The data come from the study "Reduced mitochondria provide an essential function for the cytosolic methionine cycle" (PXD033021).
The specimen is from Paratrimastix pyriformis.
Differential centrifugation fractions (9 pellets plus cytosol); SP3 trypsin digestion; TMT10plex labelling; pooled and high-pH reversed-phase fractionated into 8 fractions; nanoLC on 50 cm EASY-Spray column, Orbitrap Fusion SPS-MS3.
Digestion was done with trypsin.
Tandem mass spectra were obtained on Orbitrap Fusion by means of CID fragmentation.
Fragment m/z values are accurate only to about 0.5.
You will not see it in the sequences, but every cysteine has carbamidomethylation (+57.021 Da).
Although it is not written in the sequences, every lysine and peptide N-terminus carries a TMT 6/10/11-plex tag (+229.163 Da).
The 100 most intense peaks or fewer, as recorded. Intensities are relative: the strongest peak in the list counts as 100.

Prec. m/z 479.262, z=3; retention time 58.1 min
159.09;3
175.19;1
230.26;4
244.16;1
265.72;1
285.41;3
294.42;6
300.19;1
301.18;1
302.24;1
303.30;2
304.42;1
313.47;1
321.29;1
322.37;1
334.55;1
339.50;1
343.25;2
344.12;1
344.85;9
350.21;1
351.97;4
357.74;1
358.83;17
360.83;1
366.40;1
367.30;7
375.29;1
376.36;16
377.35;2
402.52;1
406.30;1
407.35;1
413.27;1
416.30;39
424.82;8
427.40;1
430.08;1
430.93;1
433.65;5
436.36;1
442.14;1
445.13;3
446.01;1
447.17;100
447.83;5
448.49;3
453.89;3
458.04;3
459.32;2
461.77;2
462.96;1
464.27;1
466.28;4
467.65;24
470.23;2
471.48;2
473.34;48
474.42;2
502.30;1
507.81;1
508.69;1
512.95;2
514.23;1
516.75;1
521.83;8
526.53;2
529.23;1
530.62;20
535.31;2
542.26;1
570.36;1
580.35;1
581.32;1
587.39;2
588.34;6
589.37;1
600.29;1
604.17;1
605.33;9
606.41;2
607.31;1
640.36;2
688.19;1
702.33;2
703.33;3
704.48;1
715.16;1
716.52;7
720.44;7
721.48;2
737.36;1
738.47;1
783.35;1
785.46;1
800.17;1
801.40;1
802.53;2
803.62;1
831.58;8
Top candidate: HYWDQTK
ID confidence: very strong, 99%
Molecular formula: C61[13C]8H100N14[15N]2O17
Calculated mass: 1434.7661 Da
Matched intensity: 42%
Backbone bonds with an ion: 5 of 6
From protein: adenosine deaminase (PAPYR_4924, A0ABQ8UL16)
Residues: 799-805
Organism: Paratrimastix pyriformis
Order not shown by the fragments: Q5-T6
Peaks accounted for:
* 473.34 = parent-H2O+++
* 416.30 = b4++
* 530.62 = b6++ or b2
* 358.83 = b3++
* 376.36 = y1
* 605.33 = y3
* 831.58 = b4
* 720.44 = y4
* 367.30 = b1
* 716.52 = b3
* 159.09 = W immonium
* 453.89 = y5++
* 459.32 = y2-H2O
* 377.35 = y1 13C
* 587.39 = y3-H2O
* 721.48 = y4 13C
* 606.41 = y3 13C